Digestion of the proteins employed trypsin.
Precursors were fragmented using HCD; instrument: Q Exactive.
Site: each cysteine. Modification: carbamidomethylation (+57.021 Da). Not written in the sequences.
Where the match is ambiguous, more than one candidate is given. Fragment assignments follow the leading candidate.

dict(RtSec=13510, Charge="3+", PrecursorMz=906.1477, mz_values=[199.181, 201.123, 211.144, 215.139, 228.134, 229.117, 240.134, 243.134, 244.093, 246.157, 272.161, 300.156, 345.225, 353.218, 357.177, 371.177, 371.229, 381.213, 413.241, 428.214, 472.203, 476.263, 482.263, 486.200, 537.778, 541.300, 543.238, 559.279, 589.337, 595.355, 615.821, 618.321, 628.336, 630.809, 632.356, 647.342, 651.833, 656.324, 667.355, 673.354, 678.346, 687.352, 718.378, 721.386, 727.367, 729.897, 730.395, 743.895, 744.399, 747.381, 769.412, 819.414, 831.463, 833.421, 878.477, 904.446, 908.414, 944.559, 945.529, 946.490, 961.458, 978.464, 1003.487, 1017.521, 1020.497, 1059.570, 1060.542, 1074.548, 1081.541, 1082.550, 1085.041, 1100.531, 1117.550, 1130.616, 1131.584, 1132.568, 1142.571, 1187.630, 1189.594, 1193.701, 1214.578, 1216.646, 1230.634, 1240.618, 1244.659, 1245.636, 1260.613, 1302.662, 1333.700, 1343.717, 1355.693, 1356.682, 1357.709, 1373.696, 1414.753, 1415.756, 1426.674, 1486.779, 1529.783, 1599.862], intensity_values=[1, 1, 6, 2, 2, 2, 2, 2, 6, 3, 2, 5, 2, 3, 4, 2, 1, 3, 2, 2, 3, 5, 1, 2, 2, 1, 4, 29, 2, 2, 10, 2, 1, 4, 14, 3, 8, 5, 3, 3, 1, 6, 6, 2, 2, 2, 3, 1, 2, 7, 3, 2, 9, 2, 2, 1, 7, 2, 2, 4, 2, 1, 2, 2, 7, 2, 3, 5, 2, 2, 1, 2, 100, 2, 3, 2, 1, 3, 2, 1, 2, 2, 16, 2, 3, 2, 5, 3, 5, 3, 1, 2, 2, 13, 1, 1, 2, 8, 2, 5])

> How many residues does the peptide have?
24 residues.

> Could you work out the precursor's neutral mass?
Neutral mass = 3 × (m/z − 1.00728) = 2715.421 Da.

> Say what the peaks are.
201.123: internal ID-28; 211.144: internal LP; 215.139: a2; 229.117: internal ID; 243.134: b2; 244.093: internal DQ; 246.157: y2; 300.156: internal AID; 345.225: y3; 353.218: b3-18; 357.177: internal IDQ; 371.177: internal PLC; 371.229: b3; 413.241: internal IDAI; 428.214: internal AIDQ; 472.203: internal DQID; 476.263: y4; 486.200: internal PLCD; 537.778: b9(2+); 559.279: y10(2+); 615.821: y11(2+); 632.356: y6; 647.342: b5; 651.833: b11(2+); 678.346: b12-18(2+); 687.352: b12(2+); 718.378: b6; 743.895: b13(2+); 744.399: b13(2+)+i; 747.381: y7; 831.463: b7; 946.490: b8; 1020.497: y9; 1074.548: b9; 1100.531: y10-17; 1117.550: y10; 1187.630: b10; 1230.634: y11; 1302.662: b11; 1343.717: y12; 1355.693: b12-18; 1373.696: b12; 1414.753: y13; 1415.756: y13+i; 1486.779: b13; 1529.783: y14; 1599.862: b14

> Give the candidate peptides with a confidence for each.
{"IEKFEAIDQIDAILPLCDGVMVAR": "probable, 90%"}